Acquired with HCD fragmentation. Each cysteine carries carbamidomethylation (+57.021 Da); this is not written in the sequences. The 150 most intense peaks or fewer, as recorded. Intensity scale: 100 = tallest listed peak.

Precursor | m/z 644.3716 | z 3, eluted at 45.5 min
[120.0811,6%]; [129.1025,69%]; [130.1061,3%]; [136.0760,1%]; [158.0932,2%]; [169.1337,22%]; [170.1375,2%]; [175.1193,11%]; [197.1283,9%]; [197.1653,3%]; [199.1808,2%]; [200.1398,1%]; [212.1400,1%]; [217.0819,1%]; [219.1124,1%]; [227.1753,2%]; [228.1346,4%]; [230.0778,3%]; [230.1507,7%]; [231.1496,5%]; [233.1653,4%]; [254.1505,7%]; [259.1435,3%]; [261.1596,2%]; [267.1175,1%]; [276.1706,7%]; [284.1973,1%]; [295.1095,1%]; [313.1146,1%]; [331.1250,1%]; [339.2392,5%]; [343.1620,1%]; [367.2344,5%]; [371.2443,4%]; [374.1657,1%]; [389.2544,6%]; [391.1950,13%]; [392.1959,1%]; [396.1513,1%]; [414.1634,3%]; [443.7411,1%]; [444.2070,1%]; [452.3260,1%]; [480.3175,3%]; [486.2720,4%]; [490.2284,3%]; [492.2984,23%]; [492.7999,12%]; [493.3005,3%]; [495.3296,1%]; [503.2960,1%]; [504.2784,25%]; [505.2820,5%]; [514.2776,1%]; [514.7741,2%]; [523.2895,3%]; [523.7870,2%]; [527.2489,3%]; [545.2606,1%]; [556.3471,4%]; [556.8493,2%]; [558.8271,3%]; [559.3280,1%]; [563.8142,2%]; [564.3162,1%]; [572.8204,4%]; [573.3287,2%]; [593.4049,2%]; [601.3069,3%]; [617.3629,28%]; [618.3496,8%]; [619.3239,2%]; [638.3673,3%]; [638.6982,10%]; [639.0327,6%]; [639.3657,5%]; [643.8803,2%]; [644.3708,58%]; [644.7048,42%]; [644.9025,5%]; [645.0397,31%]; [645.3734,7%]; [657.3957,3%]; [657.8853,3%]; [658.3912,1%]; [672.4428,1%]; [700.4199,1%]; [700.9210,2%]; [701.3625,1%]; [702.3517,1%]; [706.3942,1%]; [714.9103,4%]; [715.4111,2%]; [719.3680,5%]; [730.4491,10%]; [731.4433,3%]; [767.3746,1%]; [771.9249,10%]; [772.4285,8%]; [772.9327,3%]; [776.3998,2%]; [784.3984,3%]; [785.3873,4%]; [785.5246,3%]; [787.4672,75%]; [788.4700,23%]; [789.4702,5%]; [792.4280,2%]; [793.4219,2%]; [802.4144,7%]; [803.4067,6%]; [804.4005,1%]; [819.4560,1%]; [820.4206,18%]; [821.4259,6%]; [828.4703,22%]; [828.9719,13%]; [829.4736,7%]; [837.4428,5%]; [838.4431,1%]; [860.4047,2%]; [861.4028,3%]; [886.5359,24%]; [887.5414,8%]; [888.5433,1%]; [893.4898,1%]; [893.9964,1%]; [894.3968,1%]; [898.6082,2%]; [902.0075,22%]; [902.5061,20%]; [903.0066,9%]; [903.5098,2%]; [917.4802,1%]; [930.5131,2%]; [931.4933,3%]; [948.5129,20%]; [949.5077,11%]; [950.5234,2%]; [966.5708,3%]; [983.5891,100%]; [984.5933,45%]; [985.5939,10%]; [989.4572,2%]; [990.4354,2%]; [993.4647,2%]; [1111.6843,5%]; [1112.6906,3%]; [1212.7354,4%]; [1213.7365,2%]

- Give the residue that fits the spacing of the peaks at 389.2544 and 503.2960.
  Taking the difference yields 114.0416, in agreement with asparagine (N), residue mass 114.0429.

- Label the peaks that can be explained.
  175.1193 is y1 +R; 391.1950 is y3 +SE; 504.2784 is y4 +L; 617.3629 is y5 +L; 730.4491 is y6 +L; 787.4672 is y7 +G; 886.5359 is y8 +V; 983.5891 is y9 +P; 492.2984 is y9²⁺; 1111.6843 is y10 +K; 556.3471 is y10²⁺; 1212.7354 is y11 +T; 657.3957 is y12²⁺ +T; 714.9103 is y13²⁺ +D; 771.9249 is y14²⁺ +N; 828.4703 is y15²⁺ +L; 902.0075 is y16²⁺ +F; 276.1706 is b2 +KF; 389.2544 is b3 +L; 503.2960 is b4 +N; 719.3680 is b6 +DT; 820.4206 is b7 +T; 948.5129 is b8 +K; 523.2895 is b9²⁺ +P; 572.8204 is b10²⁺ +V; 657.8853 is b12²⁺ +GL; 158.0932 is y1-NH3; 374.1657 is y3-NH3; 966.5708 is y9-NH3; 706.3942 is y13-NH3²⁺; 819.4560 is y15-H2O²⁺; 893.4898 is y16-NH3²⁺; 259.1435 is b2-NH3; 371.2443 is b3-H2O; 486.2720 is b4-NH3; 601.3069 is b5-NH3; 701.3625 is b6-H2O; 702.3517 is b6-NH3; 802.4144 is b7-H2O; 803.4067 is b7-NH3; 930.5131 is b8-H2O; 931.4933 is b8-NH3; 514.2776 is b9-H2O²⁺; 514.7741 is b9-NH3²⁺; 563.8142 is b10-H2O²⁺; 792.4280 is a7; 638.3673 is parent-H2O³⁺; 638.6982 is parent-NH3³⁺; 644.3708 is parent³⁺; 169.1337 is internal PV-CO; 197.1283 is internal PV; 199.1808 is internal LL-CO; 200.1398 is internal LN-CO; 212.1400 is internal TK-H2O; 217.0819 is internal DT; 227.1753 is internal LL; 228.1346 is internal LN; 230.0778 is internal ND; 230.1507 is internal TK; 233.1653 is internal FL-CO; 254.1505 is internal PVG; 261.1596 is internal FL; 284.1973 is internal GLL; 313.1146 is internal NDT-H2O; 331.1250 is internal NDT; 343.1620 is internal LND; 367.2344 is internal PVGL; 444.2070 is internal LNDT; 480.3175 is internal PVGLL; 490.2284 is internal FLND; 593.4049 is internal PVGLLL; 120.0811 is imm. F; 170.1375 is internal PV-CO iso1; 392.1959 is y3 iso1; 492.7999 is y9²⁺ iso1; 493.3005 is y9²⁺ iso2; 505.2820 is y4 iso1; 523.7870 is b9²⁺ iso1; 556.8493 is y10²⁺ iso1; 564.3162 is b10-H2O²⁺ iso1; 639.0327 is parent-NH3³⁺ iso1; 639.3657 is parent-NH3³⁺ iso2; 644.7048 is parent³⁺ iso1; 645.0397 is parent³⁺ iso2; 645.3734 is parent³⁺ iso3; 658.3912 is b12²⁺ iso1; 715.4111 is y13²⁺ iso1; 772.4285 is y14²⁺ iso1; 772.9327 is y14²⁺ iso2; 788.4700 is y7 iso1; 789.4702 is y7 iso2; 821.4259 is b7 iso1; 828.9719 is y15²⁺ iso1; 829.4736 is y15²⁺ iso2; 887.5414 is y8 iso1; 888.5433 is y8 iso2; 893.9964 is y16-NH3²⁺ iso1; 902.5061 is y16²⁺ iso1; 903.0066 is y16²⁺ iso2; 903.5098 is y16²⁺ iso3; 984.5933 is y9 iso1; 985.5939 is y9 iso2; 1112.6906 is y10 iso1; 1213.7365 is y11 iso1

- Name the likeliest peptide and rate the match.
  KFLNDTTKPVGLLLSER
Match confidence: almost certain, 99%

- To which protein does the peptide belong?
  BRCA2 and CDKN1A-interacting protein (BCCIP, Q9P287), residues 167 to 183.